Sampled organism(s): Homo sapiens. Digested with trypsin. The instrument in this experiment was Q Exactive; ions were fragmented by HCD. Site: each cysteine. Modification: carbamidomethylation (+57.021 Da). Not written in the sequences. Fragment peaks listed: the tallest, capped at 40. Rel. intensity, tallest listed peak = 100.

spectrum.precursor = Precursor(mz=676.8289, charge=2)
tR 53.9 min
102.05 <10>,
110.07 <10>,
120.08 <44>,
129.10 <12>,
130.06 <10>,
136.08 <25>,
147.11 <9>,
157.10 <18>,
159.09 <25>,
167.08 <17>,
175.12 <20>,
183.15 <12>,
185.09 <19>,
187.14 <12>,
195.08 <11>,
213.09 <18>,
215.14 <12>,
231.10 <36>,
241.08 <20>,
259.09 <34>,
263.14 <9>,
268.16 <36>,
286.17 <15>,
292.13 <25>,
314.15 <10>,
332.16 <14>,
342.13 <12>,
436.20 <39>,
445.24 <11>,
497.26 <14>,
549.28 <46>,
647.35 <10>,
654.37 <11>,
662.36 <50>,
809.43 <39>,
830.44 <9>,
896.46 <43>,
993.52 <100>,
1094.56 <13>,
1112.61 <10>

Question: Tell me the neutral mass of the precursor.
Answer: Result 1351.643 Da; calc: (m/z − 1.00728) × 2.

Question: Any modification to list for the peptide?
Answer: No.

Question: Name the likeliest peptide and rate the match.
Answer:
1. EETPSFLITCR: 99%

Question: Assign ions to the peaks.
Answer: 102.05 (a1), 120.08 (imm. F), 157.10 (PS-CO internal), 167.08 (PS-H2O internal), 175.12 (y1), 185.09 (PS internal), 187.14 (IT-CO internal), 215.14 (IT internal), 231.10 (a2), 241.08 (b2-H2O), 259.09 (b2), 314.15 (PSF-H2O internal), 332.16 (PSF internal), 342.13 (b3-H2O), 436.20 (y3), 445.24 (PSFL internal), 497.26 (y8 2+), 549.28 (y4), 662.36 (y5), 809.43 (y6), 896.46 (y7), 993.52 (y8), 1094.56 (y9)

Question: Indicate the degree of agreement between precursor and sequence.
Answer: We calculate m/z 676.8294, so the error is -0.7 ppm.

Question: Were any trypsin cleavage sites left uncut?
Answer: No missed cleavages.

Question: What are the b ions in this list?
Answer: b2.

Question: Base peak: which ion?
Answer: m/z 993.52 is due to y8, that is, the last 8 residues (PSFLITCR), charge 1+.